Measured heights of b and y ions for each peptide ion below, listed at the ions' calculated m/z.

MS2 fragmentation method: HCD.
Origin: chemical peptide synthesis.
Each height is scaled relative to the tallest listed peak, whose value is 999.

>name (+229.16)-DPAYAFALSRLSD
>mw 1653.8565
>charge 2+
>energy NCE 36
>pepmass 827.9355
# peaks
1310.674, 539 "y12"
1213.621, 30 "y11"
1142.584, 70 "y10"
1078.577, 40 "b8"
979.521, 90 "y9"
965.493, 140 "b7"
908.484, 80 "y8"
894.456, 100 "b6"
761.415, 90 "y7"
747.387, 270 "b5"
690.378, 20 "y6"
676.350, 100 "b4"
661.359, 90 "b10 2+"
577.294, 30 "y5"
513.287, 100 "b3"
490.262, 30 "y4"
345.197, 999 "b1"
221.077, 30 "y2"

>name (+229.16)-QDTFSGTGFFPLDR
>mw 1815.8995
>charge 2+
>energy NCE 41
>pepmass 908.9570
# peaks
1642.795, 10 "b13"
1459.685, 30 "y13"
1344.658, 100 "y12"
1317.631, 20 "b10"
1243.611, 40 "y11"
1170.563, 80 "b9"
1096.542, 60 "y10"
1023.494, 200 "b8"
1009.510, 50 "y9"
966.473, 70 "b7"
952.489, 30 "y8"
865.425, 90 "b6"
851.441, 70 "y7"
808.404, 90 "b5"
794.420, 30 "y6"
721.372, 170 "b4"
647.351, 70 "y5"
574.303, 220 "b3"
500.283, 280 "y4"
473.256, 619 "b2"
403.230, 20 "y3"
358.229, 260 "b1"
290.146, 70 "y2"
175.119, 999 "y1"

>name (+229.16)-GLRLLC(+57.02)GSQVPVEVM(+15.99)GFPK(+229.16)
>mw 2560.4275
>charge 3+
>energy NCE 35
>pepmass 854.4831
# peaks
1638.920, 30 "b13"
1509.877, 10 "b12"
1313.756, 170 "b10"
1248.686, 50 "y9"
1214.688, 150 "b9"
1151.633, 10 "y8"
1086.629, 50 "b8"
1052.565, 40 "y7"
943.016, 10 "b15 2+"
923.522, 50 "y6"
869.498, 50 "b14 2+"
824.454, 90 "y5"
819.964, 200 "b13 2+"
782.545, 10 "b5"
755.442, 110 "b12 2+"
705.908, 80 "b11 2+"
677.418, 280 "y4"
657.382, 410 "b10 2+"
624.847, 30 "y9 2+"
620.397, 80 "y3"
607.847, 649 "b9 2+"
556.377, 10 "b3"
543.818, 50 "b8 2+"
500.302, 10 "b7 2+"
473.328, 999 "y2"
471.791, 10 "b6 2+"
376.276, 100 "y1"
278.692, 10 "b3 2+"
237.168, 30 "y2 2+"

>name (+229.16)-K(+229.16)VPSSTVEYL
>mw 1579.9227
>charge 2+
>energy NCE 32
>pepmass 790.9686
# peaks
1286.772, 40 "b8"
1157.729, 40 "b7"
1058.661, 60 "b6"
957.613, 30 "b5"
870.581, 10 "b4"
725.421, 130 "b9 2+"
686.497, 130 "b2"
643.890, 999 "b8 2+"
587.428, 130 "b1"
579.368, 400 "b7 2+"
529.834, 549 "b6 2+"
479.310, 120 "b5 2+"
295.165, 90 "y2"
132.102, 30 "y1"

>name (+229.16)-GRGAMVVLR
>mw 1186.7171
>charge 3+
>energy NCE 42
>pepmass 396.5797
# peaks
801.460, 90 "b6"
745.439, 140 "y7"
702.392, 110 "b5"
688.417, 30 "y6"
617.380, 130 "y5"
507.310, 30 "b8 2+"
486.340, 310 "y4"
451.274, 70 "y8 2+"
450.768, 140 "b7 2+"
401.234, 350 "b6 2+"
387.271, 210 "y3"
351.700, 360 "b5 2+"
288.203, 200 "y2"
287.192, 80 "b1"
286.179, 80 "b4 2+"
250.661, 20 "b3 2+"
222.150, 120 "b2 2+"
175.119, 999 "y1"

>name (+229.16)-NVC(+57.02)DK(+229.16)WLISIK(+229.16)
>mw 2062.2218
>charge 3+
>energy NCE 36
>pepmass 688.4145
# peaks
1574.876, 10 "b9"
1487.844, 30 "b8"
1374.760, 50 "b7"
1261.676, 30 "b6"
1075.597, 30 "b5"
988.639, 140 "y6"
860.515, 150 "y10 2+"
844.484, 70 "b10 2+"
810.981, 170 "y9 2+"
802.560, 280 "y5"
787.942, 260 "b9 2+"
744.426, 400 "b8 2+"
730.966, 80 "y8 2+"
718.339, 719 "b4"
689.476, 529 "y4"
687.884, 999 "b7 2+"
673.452, 849 "y7 2+"
631.342, 599 "b6 2+"
603.312, 70 "b3"
576.392, 789 "y3"
538.302, 340 "b5 2+"
489.360, 220 "y2"
443.282, 170 "b2"
376.276, 539 "y1"
344.213, 320 "b1"

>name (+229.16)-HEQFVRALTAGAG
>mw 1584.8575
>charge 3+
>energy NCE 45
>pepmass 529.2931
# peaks
1026.568, 42 "b6"
870.467, 242 "b5"
815.473, 84 "y9"
771.399, 379 "b4"
720.401, 337 "b11 2+"
716.405, 63 "y8"
691.891, 284 "b10 2+"
656.372, 778 "b9 2+"
624.330, 494 "b3"
605.848, 704 "b8 2+"
549.306, 536 "b7 2+"
513.788, 999 "b6 2+"
496.272, 641 "b2"
435.737, 95 "b5 2+"
386.203, 579 "b4 2+"
367.229, 978 "b1"
312.669, 515 "b3 2+"
248.639, 105 "b2 2+"
204.098, 63 "y3"
184.118, 74 "b1 2+"
147.076, 831 "y2"

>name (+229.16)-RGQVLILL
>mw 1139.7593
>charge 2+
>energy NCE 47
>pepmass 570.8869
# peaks
783.504, 461 "b5"
755.503, 538 "y7"
670.420, 615 "b4"
571.351, 359 "b3"
448.798, 102 "b6 2+"
443.293, 205 "b2"
392.256, 615 "b5 2+"
386.271, 230 "b1"
335.714, 999 "b4 2+"
245.186, 179 "y2"
132.102, 179 "y1"

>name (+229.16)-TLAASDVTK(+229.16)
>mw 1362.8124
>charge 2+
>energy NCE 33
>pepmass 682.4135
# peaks
1033.609, 292 "y8"
988.551, 122 "b8"
920.525, 443 "y7"
887.504, 198 "b7"
849.488, 452 "y6"
788.435, 801 "b6"
778.451, 471 "y5"
691.419, 245 "y4"
673.408, 999 "b5"
586.376, 500 "b4"
576.392, 942 "y3"
515.339, 763 "b3"
477.323, 443 "y2"
444.302, 707 "b2"
376.276, 528 "y1"
331.218, 763 "b1"

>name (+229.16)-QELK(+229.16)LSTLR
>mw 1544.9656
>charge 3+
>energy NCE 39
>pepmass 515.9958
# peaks
686.434, 190 "b8 2+"
629.892, 270 "b7 2+"
600.355, 40 "b3"
594.879, 130 "y8 2+"
589.367, 60 "y5"
579.368, 240 "b6 2+"
535.852, 200 "b5 2+"
530.358, 190 "y7 2+"
487.271, 200 "b2"
479.310, 500 "b4 2+"
476.283, 70 "y4"
473.816, 50 "y6 2+"
389.251, 30 "y3"
358.229, 170 "b1"
288.203, 60 "y2"
175.119, 999 "y1"

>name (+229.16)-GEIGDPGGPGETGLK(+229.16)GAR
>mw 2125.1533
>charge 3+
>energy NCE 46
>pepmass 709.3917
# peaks
1425.801, 50 "y13"
1328.748, 30 "y12"
1271.727, 80 "y11"
1214.705, 40 "y10"
1117.653, 40 "y9"
1066.537, 20 "b10"
1060.631, 30 "y8"
931.589, 80 "y7"
912.462, 90 "b8"
855.441, 60 "b7"
830.541, 60 "y6"
798.419, 20 "b6"
713.404, 260 "y13 2+"
701.367, 999 "b5"
664.878, 70 "y12 2+"
660.435, 30 "y4"
636.367, 90 "y11 2+"
607.856, 100 "y10 2+"
586.340, 200 "b4"
530.819, 10 "y8 2+"
529.318, 160 "b3"
466.298, 90 "y7 2+"
416.234, 699 "b2"
415.774, 30 "y6 2+"
330.721, 20 "y4 2+"
303.178, 80 "y3"
287.192, 190 "b1"
246.156, 30 "y2"
175.119, 230 "y1"